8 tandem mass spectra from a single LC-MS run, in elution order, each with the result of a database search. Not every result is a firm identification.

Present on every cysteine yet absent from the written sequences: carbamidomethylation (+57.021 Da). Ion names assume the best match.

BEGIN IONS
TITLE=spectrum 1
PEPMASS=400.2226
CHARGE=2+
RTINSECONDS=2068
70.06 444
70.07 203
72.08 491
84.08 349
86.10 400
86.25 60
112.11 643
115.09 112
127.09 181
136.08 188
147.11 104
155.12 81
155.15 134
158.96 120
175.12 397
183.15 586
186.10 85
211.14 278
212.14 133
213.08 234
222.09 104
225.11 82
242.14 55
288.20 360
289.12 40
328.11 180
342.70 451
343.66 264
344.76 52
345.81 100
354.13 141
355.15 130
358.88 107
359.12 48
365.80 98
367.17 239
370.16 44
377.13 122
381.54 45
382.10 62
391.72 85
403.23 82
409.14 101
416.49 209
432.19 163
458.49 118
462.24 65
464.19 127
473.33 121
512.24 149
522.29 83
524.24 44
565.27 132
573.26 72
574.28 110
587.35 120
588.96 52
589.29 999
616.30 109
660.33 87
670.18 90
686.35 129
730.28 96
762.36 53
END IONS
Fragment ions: 175.12 [y1 +R] | 288.20 [y2 +I] | 587.35 [y5 +DAL] | 342.70 [y6²⁺ +P] | 213.08 [b2 +DP] | 328.11 [b3 +D] | 512.24 [b5 +AL] | 70.06 [imm(P)] | 86.10 [imm(L/I)]
Possible sequences:
1. DPDALIR (0.50)

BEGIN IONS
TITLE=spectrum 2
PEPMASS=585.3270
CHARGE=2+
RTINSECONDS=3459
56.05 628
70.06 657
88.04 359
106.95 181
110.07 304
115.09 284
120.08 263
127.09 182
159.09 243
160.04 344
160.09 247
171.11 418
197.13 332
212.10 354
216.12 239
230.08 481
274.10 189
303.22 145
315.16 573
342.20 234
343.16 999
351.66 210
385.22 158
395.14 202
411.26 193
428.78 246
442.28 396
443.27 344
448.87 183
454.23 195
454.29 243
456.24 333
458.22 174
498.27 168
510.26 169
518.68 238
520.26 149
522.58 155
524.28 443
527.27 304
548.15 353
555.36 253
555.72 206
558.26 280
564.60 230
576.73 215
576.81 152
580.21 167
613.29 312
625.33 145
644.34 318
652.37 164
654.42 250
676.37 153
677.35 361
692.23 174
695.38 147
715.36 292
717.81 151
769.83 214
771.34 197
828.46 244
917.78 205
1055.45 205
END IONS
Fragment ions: 442.28 [y4] | 555.36 [y5 +I] | 654.42 [y6 +V] | 274.10 [b3 +ASD] | 576.81 [p-NH3²⁺] | 70.06 [imm(P)]
Possible sequences:
1. ASDLEVIAPVR (0.40)

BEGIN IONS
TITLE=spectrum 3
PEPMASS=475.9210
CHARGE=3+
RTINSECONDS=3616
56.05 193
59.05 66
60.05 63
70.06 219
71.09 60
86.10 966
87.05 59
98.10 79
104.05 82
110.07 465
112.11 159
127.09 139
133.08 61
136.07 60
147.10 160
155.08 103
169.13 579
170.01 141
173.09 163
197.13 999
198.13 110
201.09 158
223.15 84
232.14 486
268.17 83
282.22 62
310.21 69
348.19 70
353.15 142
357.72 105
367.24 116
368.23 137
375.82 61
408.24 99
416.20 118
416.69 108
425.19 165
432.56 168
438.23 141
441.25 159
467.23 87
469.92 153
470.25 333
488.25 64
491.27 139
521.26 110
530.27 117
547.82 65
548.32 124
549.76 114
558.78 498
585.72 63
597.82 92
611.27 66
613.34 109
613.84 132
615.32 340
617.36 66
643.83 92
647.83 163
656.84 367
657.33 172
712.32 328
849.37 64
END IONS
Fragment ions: 617.36 [y5] | 491.27 [y9²⁺] | 547.82 [y10²⁺ +L] | 613.34 [y11²⁺ +M] | 201.09 [b2 +AE] | 173.09 [a2] | 469.92 [p-H2O³⁺] | 470.25 [p-NH3³⁺] | 86.10 [imm(L/I)] | 104.05 [imm(M)] | 110.07 [imm(H)] | 613.84 [y11²⁺+i]
Possible sequences:
1. AEMLGGIHEVTLR (0.40)

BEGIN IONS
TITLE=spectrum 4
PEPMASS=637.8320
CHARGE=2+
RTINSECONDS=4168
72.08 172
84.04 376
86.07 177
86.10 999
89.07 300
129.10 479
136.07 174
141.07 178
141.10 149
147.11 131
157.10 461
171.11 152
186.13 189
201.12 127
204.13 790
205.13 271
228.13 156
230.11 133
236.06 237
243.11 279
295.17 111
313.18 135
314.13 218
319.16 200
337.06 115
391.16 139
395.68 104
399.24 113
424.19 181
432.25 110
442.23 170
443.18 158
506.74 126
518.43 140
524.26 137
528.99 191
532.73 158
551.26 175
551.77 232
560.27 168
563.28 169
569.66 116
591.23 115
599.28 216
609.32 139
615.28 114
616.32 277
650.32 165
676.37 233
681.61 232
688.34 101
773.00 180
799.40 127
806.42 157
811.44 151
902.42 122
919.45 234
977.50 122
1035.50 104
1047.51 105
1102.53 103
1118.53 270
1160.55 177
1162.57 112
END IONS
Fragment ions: nothing assigned
Possible sequences: no reliable match

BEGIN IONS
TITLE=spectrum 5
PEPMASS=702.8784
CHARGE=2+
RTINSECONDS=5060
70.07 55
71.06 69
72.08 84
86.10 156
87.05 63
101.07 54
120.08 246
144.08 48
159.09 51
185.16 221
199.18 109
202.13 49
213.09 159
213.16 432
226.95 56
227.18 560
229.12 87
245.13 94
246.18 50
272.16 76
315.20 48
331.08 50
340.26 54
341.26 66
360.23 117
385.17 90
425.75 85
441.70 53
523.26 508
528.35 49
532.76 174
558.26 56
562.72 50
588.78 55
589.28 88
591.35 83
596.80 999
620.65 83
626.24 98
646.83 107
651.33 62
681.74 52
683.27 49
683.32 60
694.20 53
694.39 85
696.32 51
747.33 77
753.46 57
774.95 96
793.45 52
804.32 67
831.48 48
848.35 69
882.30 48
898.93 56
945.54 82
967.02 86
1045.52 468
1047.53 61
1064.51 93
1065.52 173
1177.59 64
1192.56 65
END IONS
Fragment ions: nothing assigned
Possible sequences: not identified

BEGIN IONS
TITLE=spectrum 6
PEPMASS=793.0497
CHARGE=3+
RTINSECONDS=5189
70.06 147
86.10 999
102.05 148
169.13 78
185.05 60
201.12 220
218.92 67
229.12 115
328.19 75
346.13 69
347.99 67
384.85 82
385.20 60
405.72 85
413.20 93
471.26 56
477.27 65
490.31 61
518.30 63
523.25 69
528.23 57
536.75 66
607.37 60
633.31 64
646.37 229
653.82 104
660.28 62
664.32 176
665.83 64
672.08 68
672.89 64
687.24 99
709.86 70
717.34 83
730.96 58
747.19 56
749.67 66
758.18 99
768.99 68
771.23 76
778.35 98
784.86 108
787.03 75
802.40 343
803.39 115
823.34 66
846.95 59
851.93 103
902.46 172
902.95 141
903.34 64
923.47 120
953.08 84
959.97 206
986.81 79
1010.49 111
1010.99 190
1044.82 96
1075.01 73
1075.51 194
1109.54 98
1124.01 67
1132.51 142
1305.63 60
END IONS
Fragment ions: nothing assigned
Possible sequences: unassigned

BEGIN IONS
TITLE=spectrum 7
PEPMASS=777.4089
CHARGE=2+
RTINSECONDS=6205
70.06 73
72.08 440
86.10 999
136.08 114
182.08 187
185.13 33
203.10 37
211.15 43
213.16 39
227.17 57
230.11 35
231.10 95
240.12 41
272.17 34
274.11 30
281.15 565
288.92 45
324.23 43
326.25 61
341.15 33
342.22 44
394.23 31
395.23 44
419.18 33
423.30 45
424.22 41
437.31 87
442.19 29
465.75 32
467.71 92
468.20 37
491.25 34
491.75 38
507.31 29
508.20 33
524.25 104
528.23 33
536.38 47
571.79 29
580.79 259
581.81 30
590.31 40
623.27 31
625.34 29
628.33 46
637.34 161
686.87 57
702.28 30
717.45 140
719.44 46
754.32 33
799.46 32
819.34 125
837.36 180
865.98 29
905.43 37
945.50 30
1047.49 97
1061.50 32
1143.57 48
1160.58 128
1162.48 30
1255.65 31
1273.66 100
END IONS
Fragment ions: nothing assigned
Possible sequences: unidentified

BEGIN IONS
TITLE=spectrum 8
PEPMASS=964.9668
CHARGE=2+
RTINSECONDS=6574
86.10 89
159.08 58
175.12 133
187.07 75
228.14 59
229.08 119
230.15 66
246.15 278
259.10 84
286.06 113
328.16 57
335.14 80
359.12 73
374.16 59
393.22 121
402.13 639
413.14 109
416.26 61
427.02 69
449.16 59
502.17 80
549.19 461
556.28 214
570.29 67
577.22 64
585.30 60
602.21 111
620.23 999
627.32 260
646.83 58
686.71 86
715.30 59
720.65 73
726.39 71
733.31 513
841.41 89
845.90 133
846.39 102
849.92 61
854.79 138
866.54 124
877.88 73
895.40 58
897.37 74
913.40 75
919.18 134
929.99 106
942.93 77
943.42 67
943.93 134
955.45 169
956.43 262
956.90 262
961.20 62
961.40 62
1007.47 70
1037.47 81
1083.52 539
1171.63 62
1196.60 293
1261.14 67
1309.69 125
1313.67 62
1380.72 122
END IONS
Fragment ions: nothing assigned
Possible sequences: unidentified

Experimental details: Biological source: Haloferax mediterranei ATCC 33500. Recorded for this sample: strain: R-4 (ATCC 33500); material: membrane fraction (detergent micelles); genotype: wild type; treatment: anaerobic with 50 mM nitrate (denitrifying); time: 6 days anaerobic incubation; medium: 20% salt water with 0.5% yeast extract; extract: Triton X-100 solubilised membrane proteins; method: reversed-phase peptide LC, positive ESI QTOF, Auto MS/MS. The protease here was trypsin. Fragmentation mode: CID.